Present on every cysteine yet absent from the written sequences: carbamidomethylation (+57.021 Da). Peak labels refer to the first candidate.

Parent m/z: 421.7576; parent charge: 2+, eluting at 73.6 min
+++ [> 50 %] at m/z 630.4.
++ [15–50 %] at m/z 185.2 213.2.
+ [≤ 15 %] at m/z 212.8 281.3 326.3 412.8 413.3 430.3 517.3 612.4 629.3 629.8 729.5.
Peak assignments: y3 +PWK at 430.3; y4 +S at 517.3; y5 +L at 630.4; y6 +V at 729.5; b2 +IV at 213.2; b3 +L at 326.3; a2 at 185.2; parent-H2O++ at 412.8
Proposed peptide: IVLSPWK
Chance of being right: 99%
Also possible: none
Precursor error: -6.6 ppm | Matched intensity: 96% | Backbone bonds with an ion: 4 of 6 | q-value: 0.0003 | From protein: plastoquinol--plastocyanin reductase (AB1Y20_010251, A0AB34K3G1) | Neutral mass: 841.501 Da

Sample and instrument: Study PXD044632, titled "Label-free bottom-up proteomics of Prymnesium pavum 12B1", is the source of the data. Species: Prymnesium parvum. Sample conditions: strain: 12B1; material: lyophilized cell pellet; extract: tryptic peptides (urea/SDS lysate). The proteins had been digested by trypsin. Instrument and fragmentation method: Orbitrap Fusion, CID. Fragment tolerance: 0.5 m/z.